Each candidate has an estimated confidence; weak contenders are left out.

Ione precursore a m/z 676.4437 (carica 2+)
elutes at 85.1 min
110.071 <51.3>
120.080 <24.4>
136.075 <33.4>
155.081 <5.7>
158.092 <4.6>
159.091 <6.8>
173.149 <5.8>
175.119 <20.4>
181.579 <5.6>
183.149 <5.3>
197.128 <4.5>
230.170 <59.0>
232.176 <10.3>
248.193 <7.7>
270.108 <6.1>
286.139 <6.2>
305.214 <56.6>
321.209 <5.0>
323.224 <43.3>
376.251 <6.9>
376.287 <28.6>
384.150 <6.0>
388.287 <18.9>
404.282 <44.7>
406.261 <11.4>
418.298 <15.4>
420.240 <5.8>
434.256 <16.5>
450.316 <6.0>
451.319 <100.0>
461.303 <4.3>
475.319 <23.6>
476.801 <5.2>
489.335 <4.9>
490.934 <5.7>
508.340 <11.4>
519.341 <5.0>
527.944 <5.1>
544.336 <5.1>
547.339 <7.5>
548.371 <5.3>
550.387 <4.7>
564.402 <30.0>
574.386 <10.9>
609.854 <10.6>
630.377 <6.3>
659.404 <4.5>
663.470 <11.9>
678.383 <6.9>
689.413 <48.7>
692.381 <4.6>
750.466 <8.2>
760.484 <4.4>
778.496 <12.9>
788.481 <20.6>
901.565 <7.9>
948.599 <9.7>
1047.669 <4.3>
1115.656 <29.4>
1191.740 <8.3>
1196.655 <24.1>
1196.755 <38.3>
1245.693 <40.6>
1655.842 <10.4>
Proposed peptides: {"[TMTpro]-VAVDVLK[TMTpro]": "50%", "[TMTpro]-VAVDVIK[TMTpro]": "50%"}
Leucine and isoleucine cannot be told apart here.
Matched peaks for the leading candidate:
- 451.319: y(1)
- 564.402: y(2)
- 663.470: y(3)
- 778.496: y(4)
- 948.599: y(6)
- 404.282: b(1)
- 475.319: b(2)
- 574.386: b(3)
- 689.413: b(4)
- 788.481: b(5)
- 901.565: b(6)
- 760.484: y(4)-H2O
- 376.287: a(1)
- 286.139: internal AVD
- 305.214: cleaved tag

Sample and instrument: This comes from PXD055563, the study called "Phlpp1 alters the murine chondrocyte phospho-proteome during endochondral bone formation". The sample was prepared from Mus musculus. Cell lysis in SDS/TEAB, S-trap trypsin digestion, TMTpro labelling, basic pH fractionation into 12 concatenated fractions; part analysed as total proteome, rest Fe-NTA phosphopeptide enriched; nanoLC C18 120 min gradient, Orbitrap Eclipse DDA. Recorded for this sample: material: chondrocytes; extract: total protein (unenriched); fraction: 11. The protein sample was treated with trypsin for digestion.